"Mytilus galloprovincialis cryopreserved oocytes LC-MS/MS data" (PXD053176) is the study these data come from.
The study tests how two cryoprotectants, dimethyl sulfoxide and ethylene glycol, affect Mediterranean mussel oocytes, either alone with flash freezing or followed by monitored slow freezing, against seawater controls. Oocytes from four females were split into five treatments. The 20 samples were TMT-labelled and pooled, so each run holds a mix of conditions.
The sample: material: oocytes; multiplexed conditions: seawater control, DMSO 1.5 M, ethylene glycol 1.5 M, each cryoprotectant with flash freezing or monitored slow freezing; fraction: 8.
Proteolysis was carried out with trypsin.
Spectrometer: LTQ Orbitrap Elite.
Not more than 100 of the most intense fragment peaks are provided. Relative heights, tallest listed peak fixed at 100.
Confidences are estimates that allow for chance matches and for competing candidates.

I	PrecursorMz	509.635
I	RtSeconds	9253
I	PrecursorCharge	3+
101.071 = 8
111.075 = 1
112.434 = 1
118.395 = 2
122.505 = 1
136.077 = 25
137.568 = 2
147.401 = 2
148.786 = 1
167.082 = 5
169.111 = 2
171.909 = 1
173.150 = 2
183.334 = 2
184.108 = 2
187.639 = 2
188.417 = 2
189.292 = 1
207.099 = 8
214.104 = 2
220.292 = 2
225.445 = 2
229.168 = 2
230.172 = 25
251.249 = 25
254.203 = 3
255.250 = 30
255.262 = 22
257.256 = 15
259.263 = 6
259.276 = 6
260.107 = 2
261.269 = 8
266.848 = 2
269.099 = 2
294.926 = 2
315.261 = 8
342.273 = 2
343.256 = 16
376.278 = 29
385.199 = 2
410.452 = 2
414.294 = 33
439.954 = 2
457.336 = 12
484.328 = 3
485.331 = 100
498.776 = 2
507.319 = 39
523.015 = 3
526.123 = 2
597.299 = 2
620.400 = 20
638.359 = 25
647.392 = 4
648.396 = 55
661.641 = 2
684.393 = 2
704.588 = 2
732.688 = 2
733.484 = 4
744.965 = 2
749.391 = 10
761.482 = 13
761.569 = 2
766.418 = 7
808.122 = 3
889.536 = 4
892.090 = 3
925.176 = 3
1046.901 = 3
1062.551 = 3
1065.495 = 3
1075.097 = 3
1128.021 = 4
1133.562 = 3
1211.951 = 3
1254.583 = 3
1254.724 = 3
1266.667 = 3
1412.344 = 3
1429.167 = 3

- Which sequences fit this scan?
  {"(+229.16)-IAAYIQMMK(+229.16)": "firm"}

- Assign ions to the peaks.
  485.331 (b3), 648.396 (b4), 507.319 (y2), 414.294 (b2), 376.278 (y1), 136.077 (immonium Y), 230.172 (intact tag), 638.359 (y3), 620.400 (a4), 343.256 (b1), 761.482 (b5), 457.336 (a3), 749.391 (y4-NH3), 101.071 (immonium Q), 315.261 (a1), 766.418 (y4), 889.536 (b6), 733.484 (a5), 260.107 (internal-QM)